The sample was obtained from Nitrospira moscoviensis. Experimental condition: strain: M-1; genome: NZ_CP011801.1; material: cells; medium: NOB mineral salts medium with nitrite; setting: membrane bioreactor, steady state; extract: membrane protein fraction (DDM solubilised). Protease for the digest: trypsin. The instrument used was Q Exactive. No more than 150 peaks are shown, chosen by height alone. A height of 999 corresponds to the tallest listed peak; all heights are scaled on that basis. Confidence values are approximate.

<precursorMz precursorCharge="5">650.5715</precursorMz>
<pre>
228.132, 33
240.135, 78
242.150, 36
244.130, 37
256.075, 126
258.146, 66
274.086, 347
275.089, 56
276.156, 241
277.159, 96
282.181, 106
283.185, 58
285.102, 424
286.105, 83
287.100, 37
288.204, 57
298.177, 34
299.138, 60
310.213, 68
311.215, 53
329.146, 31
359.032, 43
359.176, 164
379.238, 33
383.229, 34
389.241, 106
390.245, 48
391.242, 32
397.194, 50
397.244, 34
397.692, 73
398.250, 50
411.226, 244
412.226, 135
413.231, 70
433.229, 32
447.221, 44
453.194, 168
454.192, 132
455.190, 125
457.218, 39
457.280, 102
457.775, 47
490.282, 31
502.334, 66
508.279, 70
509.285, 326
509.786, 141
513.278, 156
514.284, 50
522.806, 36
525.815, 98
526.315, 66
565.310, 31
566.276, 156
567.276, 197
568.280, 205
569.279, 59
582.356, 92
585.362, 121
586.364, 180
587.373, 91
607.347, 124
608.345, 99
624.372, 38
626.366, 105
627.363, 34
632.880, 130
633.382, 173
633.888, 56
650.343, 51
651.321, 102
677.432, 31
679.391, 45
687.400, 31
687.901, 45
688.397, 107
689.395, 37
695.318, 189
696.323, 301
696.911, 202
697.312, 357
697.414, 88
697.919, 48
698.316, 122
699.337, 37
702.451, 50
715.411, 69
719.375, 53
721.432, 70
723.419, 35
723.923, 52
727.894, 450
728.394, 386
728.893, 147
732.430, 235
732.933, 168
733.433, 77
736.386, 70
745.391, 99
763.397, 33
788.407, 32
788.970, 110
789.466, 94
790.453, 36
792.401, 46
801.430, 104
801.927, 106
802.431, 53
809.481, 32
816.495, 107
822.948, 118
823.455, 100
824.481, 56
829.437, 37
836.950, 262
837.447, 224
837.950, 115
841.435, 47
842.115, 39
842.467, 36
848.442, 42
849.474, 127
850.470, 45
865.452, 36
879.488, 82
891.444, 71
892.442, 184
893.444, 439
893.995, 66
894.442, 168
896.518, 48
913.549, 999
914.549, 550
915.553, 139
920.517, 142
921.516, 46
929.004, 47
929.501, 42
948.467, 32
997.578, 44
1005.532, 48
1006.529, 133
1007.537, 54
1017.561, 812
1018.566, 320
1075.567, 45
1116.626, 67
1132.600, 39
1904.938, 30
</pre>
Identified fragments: 242.150 (int AGL); 398.250 (b4+); 513.278 (b5+); 514.284 (b5+ isotope); 522.806 (b9++); 525.815 (y8++); 526.315 (y8++ isotope); 582.356 (y9++); 624.372 (y10-NH3++); 626.366 (b6+); 632.880 (y10++); 633.382 (y10++ isotope); 633.888 (y10++ 2nd isotope); 677.432 (y5-NH3+); 687.901 (y11-H2O++); 688.397 (y11-NH3++); 696.911 (y11++); 697.414 (y11++ isotope); 697.919 (y11++ 2nd isotope); 719.375 (b13-NH3++); 723.419 (y12-H2O++); 723.923 (y12-NH3++); 727.894 (b13++); 728.394 (b13++ isotope); 728.893 (b13++ 2nd isotope); 732.430 (y12++); 732.933 (y12++ isotope); 733.433 (y12++ 2nd isotope); 788.970 (y13++); 789.466 (y13++ isotope); 801.430 (b14++); 801.927 (b14++ isotope); 802.431 (b14++ 2nd isotope); 824.481 (y14++); 836.950 (b15++); 837.447 (b15++ isotope); 837.950 (b15++ 2nd isotope); 920.517 (y7-NH3+); 921.516 (y7-NH3+ isotope); 929.004 (b17++); 929.501 (b17++ isotope)
Peptide candidates:
1. RAGLDLVYRPPTDFALAQTLLNELHLRR (confidence 90%)
Modifications: none | Formula: C146H238N44O40 | Precursor mass error: +8.3 ppm | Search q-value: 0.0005 | Protein's organism: Nitrospira moscoviensis | Neutral mass: 3247.821 Da | Residues the ladder does not order: R1-L4, V7-R9, P10-D13, L21-R28